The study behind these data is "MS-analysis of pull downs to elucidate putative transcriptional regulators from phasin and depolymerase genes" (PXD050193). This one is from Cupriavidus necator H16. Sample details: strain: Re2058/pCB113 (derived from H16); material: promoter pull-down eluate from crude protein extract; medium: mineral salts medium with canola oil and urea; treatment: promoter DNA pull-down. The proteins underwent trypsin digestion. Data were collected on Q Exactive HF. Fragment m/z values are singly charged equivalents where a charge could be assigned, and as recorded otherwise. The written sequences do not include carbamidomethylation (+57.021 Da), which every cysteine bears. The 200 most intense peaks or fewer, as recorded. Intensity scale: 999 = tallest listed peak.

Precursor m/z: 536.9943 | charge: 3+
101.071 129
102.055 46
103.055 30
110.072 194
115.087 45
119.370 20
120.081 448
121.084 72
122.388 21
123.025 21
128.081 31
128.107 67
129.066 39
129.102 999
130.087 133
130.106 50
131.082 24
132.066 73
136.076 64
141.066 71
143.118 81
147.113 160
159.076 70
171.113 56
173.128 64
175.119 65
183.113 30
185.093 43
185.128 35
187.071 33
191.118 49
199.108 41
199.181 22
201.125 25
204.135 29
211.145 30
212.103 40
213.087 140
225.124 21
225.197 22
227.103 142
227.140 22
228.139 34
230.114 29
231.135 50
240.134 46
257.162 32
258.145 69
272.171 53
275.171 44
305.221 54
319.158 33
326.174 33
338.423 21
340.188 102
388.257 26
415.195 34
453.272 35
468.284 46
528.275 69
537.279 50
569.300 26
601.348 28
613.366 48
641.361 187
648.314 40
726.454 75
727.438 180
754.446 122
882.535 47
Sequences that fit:
1) REELLIKPEILQK: 99%
Mods: none
Formula: C73H129N19O21
Theoretical neutral mass: 1607.9610 Da
Mass error: +0.0 ppm
Share of listed intensity explained: 49%
Bond coverage: 8 of 12
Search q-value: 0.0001
Protein's organism: Cupriavidus necator
Neutral mass: 1607.961 Da
Fragment annotation: 101.07 = imm. Q; 102.06 = imm. E; 129.10 = y1-H2O; 130.09 = y1-NH3; 130.11 = y1-H2O isotope; 147.11 = y1; 257.16 = y2-H2O; 258.15 = y2-NH3; 275.17 = y2; 340.19 = internal-PEI; 388.26 = y3; 415.20 = b3; 453.27 = internal-PEIL; 468.28 = internal-IKPE; 528.28 = b4; 613.37 = y5-NH3; 641.36 = b5; 726.45 = a6; 727.44 = y6; 754.45 = b6; 882.54 = b7